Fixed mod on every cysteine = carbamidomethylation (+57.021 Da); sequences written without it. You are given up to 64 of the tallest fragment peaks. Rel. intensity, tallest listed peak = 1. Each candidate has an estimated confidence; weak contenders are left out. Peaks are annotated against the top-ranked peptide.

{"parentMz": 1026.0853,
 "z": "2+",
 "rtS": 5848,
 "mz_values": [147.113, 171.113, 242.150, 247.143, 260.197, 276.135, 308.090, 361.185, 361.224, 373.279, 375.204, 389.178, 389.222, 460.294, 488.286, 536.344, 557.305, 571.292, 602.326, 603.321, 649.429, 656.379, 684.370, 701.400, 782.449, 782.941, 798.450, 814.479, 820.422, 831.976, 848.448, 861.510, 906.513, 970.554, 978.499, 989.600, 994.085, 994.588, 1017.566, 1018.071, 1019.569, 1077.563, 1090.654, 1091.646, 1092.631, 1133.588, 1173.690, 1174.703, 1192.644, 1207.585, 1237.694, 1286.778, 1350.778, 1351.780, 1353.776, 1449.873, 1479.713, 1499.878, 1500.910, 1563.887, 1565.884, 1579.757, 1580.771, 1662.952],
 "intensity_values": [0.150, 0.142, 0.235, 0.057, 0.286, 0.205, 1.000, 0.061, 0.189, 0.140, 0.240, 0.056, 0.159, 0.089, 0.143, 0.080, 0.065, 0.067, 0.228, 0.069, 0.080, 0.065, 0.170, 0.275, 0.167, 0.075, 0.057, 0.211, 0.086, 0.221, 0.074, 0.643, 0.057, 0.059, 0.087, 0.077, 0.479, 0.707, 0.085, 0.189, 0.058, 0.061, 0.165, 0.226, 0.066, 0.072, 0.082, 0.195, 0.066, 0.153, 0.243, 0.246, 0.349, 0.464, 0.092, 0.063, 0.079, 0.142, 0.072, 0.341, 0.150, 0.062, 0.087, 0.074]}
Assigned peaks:
147.11: y(1)+
260.20: y(2)+
373.28: y(3)+
536.34: y(4)+
649.43: y(5)+
861.51: y(7)+
989.60: y(8)+
1090.65: y(9)+
1237.69: y(10)+
1350.78: y(11)+
1563.89: y(13)+
782.45: y(13)++
1662.95: y(14)+
831.98: y(14)++
171.11: b(2)+
242.15: b(3)+
389.22: b(4)+
488.29: b(5)+
602.33: b(6)+
701.40: b(7)+
814.48: b(8)+
1173.69: y(10)-CH4SO+
1286.78: y(11)-CH4SO+
1499.88: y(13)-CH4SO+
684.37: b(7)-NH3+
361.22: a(4)+
460.29: a(5)+
994.09: p-CH4SO++
1017.57: p-NH3++
247.14: internal FV
276.14: internal GAF
361.19: internal FVN
375.20: internal GAFV
994.59: p-CH4SO++ isotope
1018.07: p-NH3++ isotope
1351.78: y(11)+ isotope
Peptide matches: {"IGAFVNVLM[+15.9949]TKPDLYLLK": "99%"}
Mods: oxidation on M9 | Elemental formula: C97H159N21O25S | Monoisotopic mass: 2050.1537 Da | Backbone bonds with an ion: 15 of 17

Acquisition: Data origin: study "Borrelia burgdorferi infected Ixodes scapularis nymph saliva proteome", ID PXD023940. Recorded for this sample: organism: Ixodes scapularis; material: saliva. Protease for the digest: trypsin. Acquired on Q Exactive.